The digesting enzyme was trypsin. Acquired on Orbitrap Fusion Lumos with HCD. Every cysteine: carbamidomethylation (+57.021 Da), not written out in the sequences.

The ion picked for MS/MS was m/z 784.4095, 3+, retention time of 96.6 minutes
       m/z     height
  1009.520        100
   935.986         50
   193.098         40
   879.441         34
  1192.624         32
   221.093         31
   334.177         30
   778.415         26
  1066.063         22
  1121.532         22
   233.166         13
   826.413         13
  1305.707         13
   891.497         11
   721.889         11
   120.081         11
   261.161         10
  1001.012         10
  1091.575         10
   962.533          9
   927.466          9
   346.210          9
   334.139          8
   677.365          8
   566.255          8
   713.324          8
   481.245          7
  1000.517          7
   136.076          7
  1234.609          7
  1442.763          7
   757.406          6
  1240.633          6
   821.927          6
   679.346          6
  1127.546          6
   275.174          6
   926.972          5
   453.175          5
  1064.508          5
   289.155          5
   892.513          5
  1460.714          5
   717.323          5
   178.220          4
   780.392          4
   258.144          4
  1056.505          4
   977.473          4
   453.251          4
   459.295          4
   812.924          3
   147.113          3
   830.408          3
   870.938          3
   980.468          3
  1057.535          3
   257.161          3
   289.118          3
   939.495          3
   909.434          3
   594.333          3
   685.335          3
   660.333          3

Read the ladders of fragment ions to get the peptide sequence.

The neutral mass calculated from the precursor m/z 784.4095 and charge 3+ is 2350.207 Da.

y ladder as read from the C-terminus, with water plus a proton (19.018) as the base:
y1 147.113: +128.095 = K
y2 275.174: +128.061 = Q
y3 346.210: +71.036 = A
y4 459.295: +113.085 = L/I
y? 677.365: +218.070 = a gap (could be A + M(+15.99), or M + S, in either order)
y? 778.415: +101.050 = T
y? 891.497: +113.082 = L/I
y? 962.533: +71.036 = A
y? 1091.575: +129.042 = E
y? 1192.624: +101.049 = T
y? 1305.707: +113.083 = L/I
y? 1442.763: +137.056 = H
Subtract the last y ion from the whole peptide (MH+): 908.45 = a gap, not read here

b fragments, read from the N-terminus, starting with one proton (1.007):
b2 221.093: +220.086 = a gap (could be G + Y, in either order)
b3 334.177: +113.084 = L/I
b4 481.245: +147.068 = F
b5 594.333: +113.088 = L/I
b? 909.434: +315.101 = a gap, not read here
b? 1460.714: +551.280 = a gap, not read here

These steps get as far as [gap 220.086]LFL[gap 315.101]HLTEALT[gap 218.070]LAQK, leaving the gaps open. Leu and Ile weigh the same, so both are written L.

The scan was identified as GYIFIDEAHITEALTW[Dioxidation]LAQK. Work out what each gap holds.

GY weighs 220.085, for the gap of 220.086.
DEA weighs 315.107, for the gap of 315.101.
W[Dioxidation] weighs 218.069, for the gap of 218.070.
Its calculated mass is 2350.185 Da, and the precursor gives 2350.207.

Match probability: 90%
Fragment annotation: 147.113 [y1]; 275.174 [y2]; 346.210 [y3]; 459.295 [y4]; 677.365 [y5]; 778.415 [y6]; 891.497 [y7]; 962.533 [y8]; 1091.575 [y9]; 1192.624 [y10]; 1305.707 [y11]; 1442.763 [y12]; 721.889 [y12(2+)]; 757.406 [y13(2+)]; 821.927 [y14(2+)]; 879.441 [y15(2+)]; 935.986 [y16(2+)]; 1009.520 [y17(2+)]; 1066.063 [y18(2+)]; 221.093 [b2]; 334.177 [b3]; 481.245 [b4]; 594.333 [b5]; 909.434 [b8]; 1460.714 [b13]; 257.161 [y2-H2O]; 258.144 [y2-NH3]; 660.333 [y5-NH3]; 812.924 [y14-H2O(2+)]; 870.938 [y15-NH3(2+)]; 926.972 [y16-H2O(2+)]; 927.466 [y16-NH3(2+)]; 1000.517 [y17-H2O(2+)]; 1001.012 [y17-NH3(2+)]; 193.098 [a2]; 453.251 [a4]; 233.166 [int IF-CO]; 261.161 [int IF]; 453.175 [int DEAH]; 120.081 [Imm-F]; 136.076 [Imm-Y]